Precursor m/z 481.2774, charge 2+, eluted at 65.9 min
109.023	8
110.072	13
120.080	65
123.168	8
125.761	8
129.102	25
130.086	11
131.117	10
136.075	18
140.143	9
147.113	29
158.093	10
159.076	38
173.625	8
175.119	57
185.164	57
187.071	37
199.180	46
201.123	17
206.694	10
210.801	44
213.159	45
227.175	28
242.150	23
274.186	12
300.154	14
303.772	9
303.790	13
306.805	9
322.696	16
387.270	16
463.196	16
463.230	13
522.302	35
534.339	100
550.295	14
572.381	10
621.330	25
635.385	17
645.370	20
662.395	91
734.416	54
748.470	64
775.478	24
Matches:
  DALQFLVR (prob. 99%)
Modifications: none
Calculated monoisotopic mass: 960.5393 Da
Matched intensity: 51%
Bonds covered: 6 of 7
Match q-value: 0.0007
Precursor neutral mass: 960.540 Da
Order not fixed by the main ion series: D1-A2
Assigned peaks: 120.080 = F immonium, 158.093 = y(1)-NH3, 159.076 = a(2), 175.119 = y(1), 185.164 = internal LV-CO, 187.071 = b(2), 213.159 = internal LV, 242.150 = internal LQ, 274.186 = y(2), 300.154 = b(3), 387.270 = y(3), 534.339 = y(4), 645.370 = y(5)-NH3, 662.395 = y(5), 775.478 = y(6)

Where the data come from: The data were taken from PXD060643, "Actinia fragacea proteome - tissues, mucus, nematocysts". Source organism: Actinia fragacea. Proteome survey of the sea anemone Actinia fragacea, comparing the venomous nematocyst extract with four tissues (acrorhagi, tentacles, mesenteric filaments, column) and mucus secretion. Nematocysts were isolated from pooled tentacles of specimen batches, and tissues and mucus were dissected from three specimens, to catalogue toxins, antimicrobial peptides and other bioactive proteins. Conditions of this sample: material: nematocysts; extract: SDT buffer protein extract, trypsin digest. Enzymatic digestion was performed using trypsin. The spectra were recorded on Q Exactive HF.